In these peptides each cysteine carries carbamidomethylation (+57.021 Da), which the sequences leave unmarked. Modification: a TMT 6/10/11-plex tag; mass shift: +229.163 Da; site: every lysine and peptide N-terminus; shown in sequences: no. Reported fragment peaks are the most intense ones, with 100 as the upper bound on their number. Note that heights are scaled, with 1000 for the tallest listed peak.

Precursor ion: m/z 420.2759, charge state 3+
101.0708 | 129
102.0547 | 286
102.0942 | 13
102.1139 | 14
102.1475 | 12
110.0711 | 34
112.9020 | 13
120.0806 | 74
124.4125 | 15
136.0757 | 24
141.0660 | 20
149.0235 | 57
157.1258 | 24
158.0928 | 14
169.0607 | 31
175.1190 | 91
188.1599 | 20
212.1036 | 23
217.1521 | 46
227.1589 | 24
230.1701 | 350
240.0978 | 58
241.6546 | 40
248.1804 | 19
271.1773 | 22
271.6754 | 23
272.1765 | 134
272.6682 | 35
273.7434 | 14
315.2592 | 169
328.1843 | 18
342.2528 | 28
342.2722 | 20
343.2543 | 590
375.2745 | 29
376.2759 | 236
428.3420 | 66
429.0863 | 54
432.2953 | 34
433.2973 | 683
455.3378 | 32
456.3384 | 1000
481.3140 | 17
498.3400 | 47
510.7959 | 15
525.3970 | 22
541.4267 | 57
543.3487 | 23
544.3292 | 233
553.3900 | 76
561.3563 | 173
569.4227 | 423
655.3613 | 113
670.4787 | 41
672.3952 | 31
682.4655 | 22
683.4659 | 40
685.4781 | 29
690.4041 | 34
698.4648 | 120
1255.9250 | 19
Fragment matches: y1+ = 376.2759, y2+ = 433.2973, y2++ = 217.1521, y3+ = 561.3563, y4+ = 690.4041, b1+ = 343.2543, b2+ = 456.3384, b3+ = 569.4227, b4+ = 698.4648, y3-H2O+ = 543.3487, y3-NH3+ = 544.3292, y3-NH3++ = 272.6682, a1+ = 315.2592, a2+ = 428.3420, a3+ = 541.4267, imm(Q) = 101.0708, imm(E) = 102.0547, intact tag = 230.1701
What it could be:
1. LLIEQGK [possible, 50%]
2. LLEIQGK [unlikely, 20%]
The peaks leave doubt about the order of one residue pair.
Measured neutral mass: 1257.806 Da

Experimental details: Sample organism: Rattus norvegicus. Experimental condition: strain: INS-1E; material: cell lysate; medium: Krebs-Ringer bicarbonate HEPES buffer; multiplexed conditions: high glucose 16.7 mM and low glucose 2.5 mM at 5, 30 and 60 min. Digestion: trypsin. Mass spectrometer: LTQ Orbitrap Elite.